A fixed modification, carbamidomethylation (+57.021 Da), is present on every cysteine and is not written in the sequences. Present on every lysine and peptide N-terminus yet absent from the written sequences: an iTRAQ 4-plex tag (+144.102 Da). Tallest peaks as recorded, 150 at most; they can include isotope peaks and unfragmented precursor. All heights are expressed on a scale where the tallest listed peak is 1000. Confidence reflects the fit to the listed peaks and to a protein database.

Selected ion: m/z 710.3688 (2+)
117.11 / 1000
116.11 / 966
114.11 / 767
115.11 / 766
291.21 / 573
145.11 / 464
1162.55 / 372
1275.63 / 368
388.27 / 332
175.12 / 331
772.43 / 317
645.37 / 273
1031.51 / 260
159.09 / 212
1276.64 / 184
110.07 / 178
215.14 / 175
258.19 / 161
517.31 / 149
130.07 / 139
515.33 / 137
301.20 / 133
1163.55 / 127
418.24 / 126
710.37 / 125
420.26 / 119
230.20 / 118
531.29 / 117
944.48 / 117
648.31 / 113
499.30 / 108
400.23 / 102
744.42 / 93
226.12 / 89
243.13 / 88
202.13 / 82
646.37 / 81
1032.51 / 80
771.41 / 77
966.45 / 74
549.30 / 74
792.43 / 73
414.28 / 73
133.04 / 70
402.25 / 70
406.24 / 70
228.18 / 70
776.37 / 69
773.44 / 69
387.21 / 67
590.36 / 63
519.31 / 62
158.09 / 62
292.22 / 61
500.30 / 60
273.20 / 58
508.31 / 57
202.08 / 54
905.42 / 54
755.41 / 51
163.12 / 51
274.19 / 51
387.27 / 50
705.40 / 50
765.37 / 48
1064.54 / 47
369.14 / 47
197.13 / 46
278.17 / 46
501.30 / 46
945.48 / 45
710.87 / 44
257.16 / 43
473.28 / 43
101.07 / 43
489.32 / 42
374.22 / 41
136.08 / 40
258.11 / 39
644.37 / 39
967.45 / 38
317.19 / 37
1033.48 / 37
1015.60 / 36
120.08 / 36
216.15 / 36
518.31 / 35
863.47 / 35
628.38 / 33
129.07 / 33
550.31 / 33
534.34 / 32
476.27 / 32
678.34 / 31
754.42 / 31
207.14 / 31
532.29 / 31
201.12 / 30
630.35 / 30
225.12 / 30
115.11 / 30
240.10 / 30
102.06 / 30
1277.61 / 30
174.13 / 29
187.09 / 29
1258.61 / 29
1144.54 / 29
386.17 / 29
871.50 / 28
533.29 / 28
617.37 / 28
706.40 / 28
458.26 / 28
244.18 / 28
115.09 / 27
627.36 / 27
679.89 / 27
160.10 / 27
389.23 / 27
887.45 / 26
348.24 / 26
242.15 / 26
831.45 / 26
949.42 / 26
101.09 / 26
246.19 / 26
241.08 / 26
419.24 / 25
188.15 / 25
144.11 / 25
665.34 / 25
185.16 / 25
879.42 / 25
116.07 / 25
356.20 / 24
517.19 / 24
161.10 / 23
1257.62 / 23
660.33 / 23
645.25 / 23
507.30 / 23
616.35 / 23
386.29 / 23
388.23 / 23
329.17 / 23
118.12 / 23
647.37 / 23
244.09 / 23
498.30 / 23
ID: LMSGDQEQLVR
Estimated confidence: very strong
Modifications: only the fixed ones; Cleavages seen: 10 of 10; Protein: Cation channel sperm-associated protein 2 (Catsper2, A2ARP9); Organism: Mus musculus; Observed mass: 1418.723 Da; Residues whose order the peaks leave open: none
Peaks accounted for: y(1)+ (175.12) | y(2)+ (274.19) | y(3)+ (387.27) | y(4)+ (515.33) | y(5)+ (644.37) | y(6)+ (772.43) | y(7)+ (887.45) | y(8)+ (944.48) | y(9)+ (1031.51) | y(10)+ (1162.55) | b(1)+ (258.19) | b(2)+ (389.23) | b(3)+ (476.27) | b(5)+ (648.31) | b(6)+ (776.37) | b(7)+ (905.42) | b(8)+ (1033.48) | y(1)-NH3+ (158.09) | y(2)-NH3+ (257.16) | y(4)-NH3+ (498.30) | y(6)-H2O+ (754.42) | y(6)-NH3+ (755.41) | y(10)-H2O+ (1144.54) | b(3)-H2O+ (458.26) | a(1)+ (230.20) | precursor++ (710.37) | QEQ internal (386.17) | imm Q (101.07) | imm E (102.06) | cleaved tag (145.11) | reporter (114.11) | reporter (115.11) | reporter (115.11) | reporter (116.11) | reporter (117.11) | reporter iso1 (118.12) | precursor++ iso1 (710.87) | y(6)+ iso1 (773.44) | y(8)+ iso1 (945.48) | y(9)+ iso1 (1032.51) | y(10)+ iso1 (1163.55)

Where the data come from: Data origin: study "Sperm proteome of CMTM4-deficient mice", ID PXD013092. Material from Mus musculus was analysed. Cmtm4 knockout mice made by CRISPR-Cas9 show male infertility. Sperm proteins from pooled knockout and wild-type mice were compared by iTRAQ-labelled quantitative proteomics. Cleavage enzyme: trypsin. Instrument used: Q Exactive.